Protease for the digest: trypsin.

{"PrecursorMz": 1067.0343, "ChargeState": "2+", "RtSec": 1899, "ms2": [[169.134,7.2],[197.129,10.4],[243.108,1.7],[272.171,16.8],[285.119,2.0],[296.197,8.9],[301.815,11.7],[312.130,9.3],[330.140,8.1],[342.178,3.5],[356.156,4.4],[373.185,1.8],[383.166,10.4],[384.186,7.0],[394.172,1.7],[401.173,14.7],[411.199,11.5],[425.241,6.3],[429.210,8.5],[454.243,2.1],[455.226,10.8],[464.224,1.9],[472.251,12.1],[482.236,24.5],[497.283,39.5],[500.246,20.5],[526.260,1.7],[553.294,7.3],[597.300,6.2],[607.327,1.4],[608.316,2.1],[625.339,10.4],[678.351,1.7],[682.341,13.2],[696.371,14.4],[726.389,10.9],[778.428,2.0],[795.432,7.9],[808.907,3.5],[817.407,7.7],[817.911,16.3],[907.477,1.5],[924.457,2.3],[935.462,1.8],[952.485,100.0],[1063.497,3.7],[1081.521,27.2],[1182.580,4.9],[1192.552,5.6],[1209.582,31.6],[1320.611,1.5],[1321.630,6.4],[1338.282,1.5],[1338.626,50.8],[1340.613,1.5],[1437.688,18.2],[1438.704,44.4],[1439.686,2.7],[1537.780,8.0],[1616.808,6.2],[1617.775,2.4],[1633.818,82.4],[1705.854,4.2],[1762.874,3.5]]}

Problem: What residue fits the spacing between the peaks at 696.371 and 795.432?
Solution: Gap of 99.061 observed, consistent with residue mass 99.068 for valine (V).

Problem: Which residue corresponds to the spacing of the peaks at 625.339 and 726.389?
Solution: The difference is 101.050, which corresponds to threonine (T), residue mass 101.048.

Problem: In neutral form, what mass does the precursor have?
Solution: The calculation (m/z − 1.00728) × 2 returns 2132.054 Da.

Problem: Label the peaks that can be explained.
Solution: 169.134: int PV-CO, 197.129: int PV, 243.108: int GGGA, 272.171: y2, 296.197: int PVV, 411.199: b6-H2O, 425.241: int PVVE, 429.210: b6, 455.226: int TQPQ, 472.251: a7, 482.236: b7-H2O, 497.283: y4, 500.246: b7, 553.294: int PVVEQ, 597.300: b8, 608.316: y5-NH3, 625.339: y5, 678.351: b9-H2O, 682.341: int PVVEQE, 696.371: b9, 726.389: y6, 795.432: b10, 808.907: y14-NH3 2+, 817.407: y14 2+, 935.462: y8-NH3, 952.485: y8, 1081.521: y9, 1192.552: y10-NH3, 1209.582: y10, 1320.611: y11-H2O, 1338.626: y11, 1437.688: y12, 1616.808: y14-NH3, 1633.818: y14

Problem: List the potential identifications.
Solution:
1) VASGGGAPVVEQEPETQPQPR | very strong, 99%

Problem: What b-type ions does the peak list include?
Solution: b6, b7, b8, b9 and b10.

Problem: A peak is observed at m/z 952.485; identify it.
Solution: The annotation at m/z 952.485 is y8, which stands for the last 8 residues (PETQPQPR), charge 1+.

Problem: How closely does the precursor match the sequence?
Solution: Using the theoretical m/z of 1067.0322, one obtains an error of +2.0 ppm.